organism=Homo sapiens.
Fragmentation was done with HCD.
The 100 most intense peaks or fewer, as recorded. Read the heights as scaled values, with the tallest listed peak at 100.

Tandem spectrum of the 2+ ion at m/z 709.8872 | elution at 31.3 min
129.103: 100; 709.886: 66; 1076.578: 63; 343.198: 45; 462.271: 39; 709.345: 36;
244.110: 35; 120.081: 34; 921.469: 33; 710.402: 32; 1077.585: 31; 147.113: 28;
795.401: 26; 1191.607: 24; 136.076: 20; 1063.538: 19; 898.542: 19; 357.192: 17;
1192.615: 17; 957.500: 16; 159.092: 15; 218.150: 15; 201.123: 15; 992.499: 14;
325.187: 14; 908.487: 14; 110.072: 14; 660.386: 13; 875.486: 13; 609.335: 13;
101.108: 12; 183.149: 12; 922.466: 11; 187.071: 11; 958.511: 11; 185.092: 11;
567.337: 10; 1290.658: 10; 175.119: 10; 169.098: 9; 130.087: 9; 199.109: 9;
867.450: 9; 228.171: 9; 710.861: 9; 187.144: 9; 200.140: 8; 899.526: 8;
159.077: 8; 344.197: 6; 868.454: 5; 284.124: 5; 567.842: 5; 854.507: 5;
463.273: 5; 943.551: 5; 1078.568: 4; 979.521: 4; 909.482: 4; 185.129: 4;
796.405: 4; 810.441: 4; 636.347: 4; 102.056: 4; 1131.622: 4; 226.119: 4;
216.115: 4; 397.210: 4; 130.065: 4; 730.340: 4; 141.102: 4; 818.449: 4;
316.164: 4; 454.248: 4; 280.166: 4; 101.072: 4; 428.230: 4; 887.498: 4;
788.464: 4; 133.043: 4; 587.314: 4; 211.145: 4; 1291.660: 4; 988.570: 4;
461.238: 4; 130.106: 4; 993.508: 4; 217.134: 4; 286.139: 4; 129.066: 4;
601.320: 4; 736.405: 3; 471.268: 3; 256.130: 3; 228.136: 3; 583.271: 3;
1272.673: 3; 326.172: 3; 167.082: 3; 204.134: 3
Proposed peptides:
- KVDPALGEFPFAK | 99%
Mods: none; Precursor mass error: -0.5 ppm; Intensity explained: 58%; Organism: Homo sapiens; Observed mass: 1417.760 Da
Peak identities:
* 129.103 = y1-H2O
* 709.886 = precursor 2+
* 1076.578 = y10
* 343.198 = b3
* 462.271 = y4
* 120.081 = immonium F
* 1077.585 = y10 13C
* 147.113 = y1
* 795.401 = y7
* 1191.607 = y11
* 1192.615 = y11 13C
* 957.500 = b9
* 218.150 = y2
* 201.123 = y2-NH3
* 325.187 = b3-H2O
* 908.487 = y8
* 609.335 = y5
* 101.108 = a1
* 187.071 = internal GE
* 958.511 = b9 13C
* 1290.658 = y12
* 169.098 = internal PA
* 130.087 = y1-NH3
* 228.171 = b2
* 200.140 = y2-H2O
* 159.077 = internal GE-CO
* 284.124 = internal DPA
* 463.273 = y4 13C
* 979.521 = y9
* 909.482 = y8 13C
* 185.129 = internal AL
* 796.405 = y7 13C
* 810.441 = b8
* 102.056 = immonium E
* 397.210 = b8-NH3 2+
* 141.102 = internal PA-CO
* 316.164 = internal PFA
* 211.145 = b2-NH3
* 1291.660 = y12 13C
* 130.106 = y1-H2O 13C
* 601.320 = b11 2+
* 1272.673 = b12
* 326.172 = b3-NH3
Further peaks fit a co-eluting peptide: GWLAAPQAYVSEK (2+, m/z 710.37): b2 244.110, b3 357.192, b4 428.230, y8 921.469, y9 992.499, y10 1063.538